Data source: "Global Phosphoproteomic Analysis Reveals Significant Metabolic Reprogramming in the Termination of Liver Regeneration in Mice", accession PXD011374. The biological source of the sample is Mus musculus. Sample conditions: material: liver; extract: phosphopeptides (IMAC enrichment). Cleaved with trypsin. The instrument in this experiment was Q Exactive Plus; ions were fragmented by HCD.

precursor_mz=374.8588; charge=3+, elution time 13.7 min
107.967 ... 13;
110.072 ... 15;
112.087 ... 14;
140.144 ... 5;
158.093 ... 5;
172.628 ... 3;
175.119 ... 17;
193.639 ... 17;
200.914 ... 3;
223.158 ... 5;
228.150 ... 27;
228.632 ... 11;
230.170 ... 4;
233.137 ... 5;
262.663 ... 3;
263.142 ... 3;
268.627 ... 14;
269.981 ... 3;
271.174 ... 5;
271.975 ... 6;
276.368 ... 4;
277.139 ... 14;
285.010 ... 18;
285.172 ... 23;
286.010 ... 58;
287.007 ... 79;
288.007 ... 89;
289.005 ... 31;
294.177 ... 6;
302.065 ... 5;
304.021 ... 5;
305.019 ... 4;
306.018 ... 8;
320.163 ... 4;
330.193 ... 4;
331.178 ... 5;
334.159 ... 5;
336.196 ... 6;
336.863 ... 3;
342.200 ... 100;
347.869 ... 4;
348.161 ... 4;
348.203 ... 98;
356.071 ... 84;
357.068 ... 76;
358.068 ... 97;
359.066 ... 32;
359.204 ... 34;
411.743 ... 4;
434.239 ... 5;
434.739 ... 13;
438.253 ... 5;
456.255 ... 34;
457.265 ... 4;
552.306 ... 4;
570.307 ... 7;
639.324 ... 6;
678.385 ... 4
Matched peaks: 175.119 = y1+, 359.204 = y3+, 456.255 = y4+, 228.632 = y4++, 193.639 = b1++, 277.139 = b2++, 334.159 = b3++, 158.093 = y1-NH3+, 320.163 = y6-H3PO4++, 228.150 = b2-H3PO4++, 268.627 = b2-NH3++, 285.172 = b3-H3PO4++, 639.324 = a3+, 342.200 = precursor-H3PO4+++, 112.087 = imm(R-NH3), 230.170 = intact tag
Proposed peptide: [+229.1629]-RS[+79.9663]NPPSR [0.99]
Molecular formula: C40[13C]4H77N15[15N]O16P
Calculated monoisotopic mass: 1121.5546 Da
Mass error: +0.0 ppm
Neutral mass: 1121.555 Da